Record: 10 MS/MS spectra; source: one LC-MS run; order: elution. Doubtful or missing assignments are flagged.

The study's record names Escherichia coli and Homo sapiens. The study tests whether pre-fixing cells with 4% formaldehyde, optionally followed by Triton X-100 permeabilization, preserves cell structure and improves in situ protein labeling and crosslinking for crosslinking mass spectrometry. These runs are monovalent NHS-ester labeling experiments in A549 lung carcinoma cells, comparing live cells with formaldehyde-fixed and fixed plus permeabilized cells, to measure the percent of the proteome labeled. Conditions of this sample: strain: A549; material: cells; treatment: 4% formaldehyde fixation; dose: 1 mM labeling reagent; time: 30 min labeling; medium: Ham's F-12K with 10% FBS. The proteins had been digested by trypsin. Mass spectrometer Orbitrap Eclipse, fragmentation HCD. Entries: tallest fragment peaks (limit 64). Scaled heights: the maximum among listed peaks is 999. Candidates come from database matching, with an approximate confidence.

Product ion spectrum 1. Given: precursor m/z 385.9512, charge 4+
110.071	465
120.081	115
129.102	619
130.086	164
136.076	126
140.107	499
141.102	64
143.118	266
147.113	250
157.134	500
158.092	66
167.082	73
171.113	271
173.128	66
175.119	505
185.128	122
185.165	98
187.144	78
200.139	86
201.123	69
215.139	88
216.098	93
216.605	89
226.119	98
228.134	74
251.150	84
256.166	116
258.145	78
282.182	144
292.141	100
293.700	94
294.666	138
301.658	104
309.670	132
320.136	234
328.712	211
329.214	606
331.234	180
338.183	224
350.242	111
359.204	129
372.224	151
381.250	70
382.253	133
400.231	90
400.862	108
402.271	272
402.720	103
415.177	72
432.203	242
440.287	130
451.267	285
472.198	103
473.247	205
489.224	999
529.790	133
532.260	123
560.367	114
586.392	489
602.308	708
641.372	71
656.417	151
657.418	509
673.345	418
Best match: NLIHGSDSVESARR
Assignment confidence: good
Next best: none found
Monoisotopic mass: 1539.7754 Da
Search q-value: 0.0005
From protein: Nucleoside diphosphate kinase 3 (NME3, Q13232)
Species: Homo sapiens
Measured neutral mass: 1539.776 Da
Fragment ions: y1 = 175.119, y5²⁺ = 309.670, y6²⁺ = 359.204, y7²⁺ = 402.720, y10²⁺ = 532.260, y11³⁺ = 400.862, b2 = 228.134, y1-NH3 = 158.092, a2 = 200.139, imm. H = 110.071

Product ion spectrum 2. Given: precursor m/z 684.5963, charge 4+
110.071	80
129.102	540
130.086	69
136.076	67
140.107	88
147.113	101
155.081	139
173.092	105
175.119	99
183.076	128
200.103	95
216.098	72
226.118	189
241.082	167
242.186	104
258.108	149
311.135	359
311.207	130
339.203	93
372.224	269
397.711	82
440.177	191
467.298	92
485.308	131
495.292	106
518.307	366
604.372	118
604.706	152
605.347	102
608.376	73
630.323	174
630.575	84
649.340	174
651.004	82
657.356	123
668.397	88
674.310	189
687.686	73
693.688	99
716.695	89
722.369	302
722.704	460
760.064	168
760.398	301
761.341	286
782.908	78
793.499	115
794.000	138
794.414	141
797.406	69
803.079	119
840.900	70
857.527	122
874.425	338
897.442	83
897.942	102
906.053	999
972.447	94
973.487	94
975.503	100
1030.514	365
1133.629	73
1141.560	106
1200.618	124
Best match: EAQELSQNSAIKQDAQSLHGDIPQK
Assignment confidence: good
Next best: none found
Monoisotopic mass: 2734.3522 Da
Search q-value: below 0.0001
From protein: Nucleolar RNA helicase 2 (DDX21, Q9NR30)
Species: Homo sapiens
Measured neutral mass: 2734.356 Da
Fragment ions: y1 = 147.113, y3 = 372.224, y4 = 485.308, y6 = 657.356, y7 = 794.414, y7²⁺ = 397.711, y14²⁺ = 782.908, y18²⁺ = 975.503, y20³⁺ = 722.369, y21³⁺ = 760.064, y22³⁺ = 803.079, y1-H2O = 129.102, y1-NH3 = 130.086, y4-H2O = 467.298, b2-H2O = 183.076, b3-H2O = 311.135, b4-H2O = 440.177, a2 = 173.092, IPQ internal = 339.203, imm. H = 110.071, y20³⁺ 13C = 722.704, y21³⁺ 13C = 760.398

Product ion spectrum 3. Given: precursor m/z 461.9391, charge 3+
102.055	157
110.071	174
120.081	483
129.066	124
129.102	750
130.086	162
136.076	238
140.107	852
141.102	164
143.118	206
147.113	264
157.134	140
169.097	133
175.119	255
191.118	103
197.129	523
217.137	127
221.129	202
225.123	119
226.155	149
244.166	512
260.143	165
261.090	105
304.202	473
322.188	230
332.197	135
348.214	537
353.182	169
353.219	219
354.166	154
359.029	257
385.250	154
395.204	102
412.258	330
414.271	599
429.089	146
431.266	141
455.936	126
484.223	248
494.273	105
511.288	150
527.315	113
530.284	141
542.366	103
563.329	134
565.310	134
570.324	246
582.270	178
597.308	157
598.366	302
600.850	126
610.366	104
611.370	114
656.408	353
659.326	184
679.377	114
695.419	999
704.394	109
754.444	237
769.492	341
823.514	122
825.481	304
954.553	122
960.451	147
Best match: QLEMILNKPGLK
Assignment confidence: good
Next best: none found
Monoisotopic mass: 1382.7956 Da
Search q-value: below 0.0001
Measured neutral mass: 1382.795 Da
Fragment ions: y1 = 147.113, y4 = 414.271, y5 = 542.366, y6 = 656.408, y7 = 769.492, y7²⁺ = 385.250, y1-H2O = 129.102, y1-NH3 = 130.086, b2-NH3 = 225.123, b3-H2O = 353.182, b3-NH3 = 354.166, b4-H2O = 484.223, b5-H2O = 597.308, p-H2O³⁺ = 455.936, imm. E = 102.055

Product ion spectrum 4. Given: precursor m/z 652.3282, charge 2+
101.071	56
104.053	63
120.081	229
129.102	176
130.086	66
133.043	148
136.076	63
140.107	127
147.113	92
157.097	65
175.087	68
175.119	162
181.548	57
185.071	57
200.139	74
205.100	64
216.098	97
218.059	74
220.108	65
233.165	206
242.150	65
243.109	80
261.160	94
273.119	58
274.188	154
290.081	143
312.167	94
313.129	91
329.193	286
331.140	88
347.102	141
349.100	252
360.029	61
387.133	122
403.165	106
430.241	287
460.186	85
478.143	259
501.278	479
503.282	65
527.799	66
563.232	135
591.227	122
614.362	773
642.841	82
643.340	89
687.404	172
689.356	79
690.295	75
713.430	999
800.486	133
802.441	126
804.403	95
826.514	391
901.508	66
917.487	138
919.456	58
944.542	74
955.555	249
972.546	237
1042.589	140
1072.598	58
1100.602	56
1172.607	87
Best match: MGC[Carbamidomethyl]EIVIATPGR
Assignment confidence: firm
Next best: none found
Monoisotopic mass: 1302.6424 Da
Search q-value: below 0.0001
From protein: Probable ATP-dependent RNA helicase DDX23 (DDX23, Q9BUQ8)
Species: Homo sapiens
Measured neutral mass: 1302.642 Da
Fragment ions: y1 = 175.119, y3 = 329.193, y4 = 430.241, y5 = 501.278, y6 = 614.362, y7 = 713.430, y8 = 826.514, y9 = 955.555, y11 = 1172.607, b3 = 349.100, b4 = 478.143, b5 = 591.227, b6 = 690.295, y3-NH3 = 312.167, a5 = 563.232, GC[Carbamidomethyl] internal = 218.059, C[Carbamidomethyl]E internal = 290.081, GC[Carbamidomethyl]E internal = 347.102, C[Carbamidomethyl]EI internal = 403.165, GC[Carbamidomethyl]EI internal = 460.186, imm. M = 104.053, imm. C(cam) = 133.043

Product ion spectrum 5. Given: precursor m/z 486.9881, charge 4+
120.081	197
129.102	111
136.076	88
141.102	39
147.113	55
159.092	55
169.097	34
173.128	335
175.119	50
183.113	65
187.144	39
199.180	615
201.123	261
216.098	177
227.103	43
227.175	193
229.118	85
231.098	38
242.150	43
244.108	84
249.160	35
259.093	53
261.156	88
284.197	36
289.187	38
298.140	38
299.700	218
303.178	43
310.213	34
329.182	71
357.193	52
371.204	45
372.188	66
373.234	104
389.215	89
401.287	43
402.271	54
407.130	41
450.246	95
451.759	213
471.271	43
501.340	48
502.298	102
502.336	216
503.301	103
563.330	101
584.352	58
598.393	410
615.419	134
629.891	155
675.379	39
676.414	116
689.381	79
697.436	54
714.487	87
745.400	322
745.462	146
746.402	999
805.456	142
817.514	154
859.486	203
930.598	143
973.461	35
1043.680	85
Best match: not identified
Measured neutral mass: 1943.923 Da

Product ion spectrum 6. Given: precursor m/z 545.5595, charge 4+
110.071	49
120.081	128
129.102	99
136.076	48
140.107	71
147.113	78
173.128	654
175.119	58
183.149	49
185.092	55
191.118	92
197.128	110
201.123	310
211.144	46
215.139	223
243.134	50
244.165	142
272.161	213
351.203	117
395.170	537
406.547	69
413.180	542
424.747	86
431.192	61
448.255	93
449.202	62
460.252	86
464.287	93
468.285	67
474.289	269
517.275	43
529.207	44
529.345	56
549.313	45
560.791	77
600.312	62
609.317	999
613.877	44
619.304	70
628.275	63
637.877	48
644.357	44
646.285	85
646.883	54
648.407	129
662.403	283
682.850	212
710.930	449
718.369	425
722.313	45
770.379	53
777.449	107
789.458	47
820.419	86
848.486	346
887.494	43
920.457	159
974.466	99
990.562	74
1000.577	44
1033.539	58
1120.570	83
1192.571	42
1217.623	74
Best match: QEAVSMIPPLLLNVRPHHK
Assignment confidence: good
Next best: none found
Monoisotopic mass: 2178.2096 Da
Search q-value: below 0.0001
From protein: RNA cytosine C(5)-methyltransferase NSUN2 (NSUN2, Q08J23)
Species: Homo sapiens
Measured neutral mass: 2178.209 Da
Fragment ions: y1 = 147.113, y7 = 887.494, y8 = 1000.577, y10²⁺ = 613.877, y11²⁺ = 662.403, y12²⁺ = 710.930, y12³⁺ = 474.289, b6 = 646.285, y1-H2O = 129.102, b6-H2O = 628.275, imm. H = 110.071

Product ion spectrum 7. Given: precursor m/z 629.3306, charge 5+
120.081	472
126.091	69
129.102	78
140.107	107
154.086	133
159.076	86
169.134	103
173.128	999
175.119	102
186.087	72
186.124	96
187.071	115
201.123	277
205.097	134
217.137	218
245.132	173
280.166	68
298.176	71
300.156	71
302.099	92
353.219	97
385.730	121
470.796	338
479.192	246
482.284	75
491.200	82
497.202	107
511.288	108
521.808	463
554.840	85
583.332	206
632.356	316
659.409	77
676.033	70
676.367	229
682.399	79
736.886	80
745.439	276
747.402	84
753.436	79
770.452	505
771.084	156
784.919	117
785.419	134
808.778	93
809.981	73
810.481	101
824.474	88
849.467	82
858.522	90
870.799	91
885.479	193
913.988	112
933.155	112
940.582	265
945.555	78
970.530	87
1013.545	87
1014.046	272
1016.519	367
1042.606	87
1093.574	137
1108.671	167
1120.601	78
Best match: SIFGEDALANVSIEKPIHQGPDAAVTGHIR
Assignment confidence: good
Next best: none found
Monoisotopic mass: 3141.6207 Da
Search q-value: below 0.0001
From protein: Coatomer subunit beta (COPB1, P53618)
Species: Homo sapiens
Measured neutral mass: 3141.617 Da
Fragment ions: y1 = 175.119, y4 = 482.284, y5 = 583.332, y6 = 682.399, y7 = 753.436, y8 = 824.474, y11 = 1093.574, y15²⁺ = 784.919, y19²⁺ = 1013.545, y19³⁺ = 676.033, b2 = 201.123, b19-H2O²⁺ = 1016.519, a2 = 173.128, DAL internal = 300.156, GED internal = 302.099, imm. F = 120.081, y15²⁺ 13C = 785.419

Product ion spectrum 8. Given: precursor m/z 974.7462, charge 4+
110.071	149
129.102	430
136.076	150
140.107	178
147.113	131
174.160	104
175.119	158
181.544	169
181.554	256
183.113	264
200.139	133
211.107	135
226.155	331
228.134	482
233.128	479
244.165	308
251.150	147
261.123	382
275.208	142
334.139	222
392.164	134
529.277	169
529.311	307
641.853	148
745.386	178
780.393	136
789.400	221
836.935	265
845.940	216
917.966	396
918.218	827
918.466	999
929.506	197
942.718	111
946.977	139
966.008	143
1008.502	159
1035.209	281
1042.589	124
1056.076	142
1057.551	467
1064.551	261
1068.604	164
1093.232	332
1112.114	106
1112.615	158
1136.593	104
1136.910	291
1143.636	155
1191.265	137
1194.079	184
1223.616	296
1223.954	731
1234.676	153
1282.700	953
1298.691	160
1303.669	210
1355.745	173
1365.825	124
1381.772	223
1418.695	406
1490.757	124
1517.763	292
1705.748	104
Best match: INPYMSSPC[Carbamidomethyl]HIEMILTEKEQIVPKPEEEVAQKK
Assignment confidence: good
Next best: none found
Monoisotopic mass: 3894.9570 Da
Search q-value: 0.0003
From protein: Large ribosomal subunit protein uL22 (RPL17, P18621)
Species: Homo sapiens
Measured neutral mass: 3894.956 Da
Fragment ions: y1 = 147.113, y2 = 275.208, y9 = 1057.551, y9²⁺ = 529.277, y11 = 1282.700, y11²⁺ = 641.853, y12 = 1381.772, y19²⁺ = 1112.114, y22²⁺ = 1298.691, y26³⁺ = 1035.209, y28³⁺ = 1093.232, y29³⁺ = 1136.910, y30³⁺ = 1191.265, y31³⁺ = 1223.616, y31⁴⁺ = 917.966, b2 = 228.134, y1-H2O = 129.102, b2-NH3 = 211.107, a2 = 200.139, PYM internal = 392.164, imm. H = 110.071, imm. Y = 136.076, y31⁴⁺ 13C = 918.218, y31⁴⁺ 13C2 = 918.466, y19²⁺ 13C = 1112.615, y31³⁺ 13C = 1223.954

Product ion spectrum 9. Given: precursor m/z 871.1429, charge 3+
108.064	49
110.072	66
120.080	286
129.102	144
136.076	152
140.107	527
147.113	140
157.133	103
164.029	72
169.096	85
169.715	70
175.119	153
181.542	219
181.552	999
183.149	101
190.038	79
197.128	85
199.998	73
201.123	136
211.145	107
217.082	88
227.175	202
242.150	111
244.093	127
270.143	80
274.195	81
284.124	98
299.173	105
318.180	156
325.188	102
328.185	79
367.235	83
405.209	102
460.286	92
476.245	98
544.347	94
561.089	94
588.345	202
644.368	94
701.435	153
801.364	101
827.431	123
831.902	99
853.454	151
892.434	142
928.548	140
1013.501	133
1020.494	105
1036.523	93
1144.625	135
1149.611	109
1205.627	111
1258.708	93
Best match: ILVLDEATAAIDLETDNLIQATIR
Assignment confidence: good
Next best: none found
Monoisotopic mass: 2610.4116 Da
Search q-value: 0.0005
From protein: ATP-binding cassette sub-family C member 3 (ABCC3, O15438)
Species: Homo sapiens
Measured neutral mass: 2610.407 Da
Fragment ions: y1 = 175.119, y4 = 460.286, y5 = 588.345, y6 = 701.435, y8 = 928.548, y10 = 1144.625, b2 = 227.175

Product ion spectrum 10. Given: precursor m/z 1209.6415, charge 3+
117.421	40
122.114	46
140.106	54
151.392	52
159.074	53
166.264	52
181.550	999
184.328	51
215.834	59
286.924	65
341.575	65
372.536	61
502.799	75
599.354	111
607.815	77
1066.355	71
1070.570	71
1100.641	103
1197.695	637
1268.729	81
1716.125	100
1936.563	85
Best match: GSSGASVAAAAAAAVAVVESMVTATEVAPPPPPVEVPIR
Assignment confidence: tentative
Next best: none found
Measured neutral mass: 3625.903 Da
Fragment ions: y10 = 1100.641, y11 = 1197.695, y11²⁺ = 599.354, y12 = 1268.729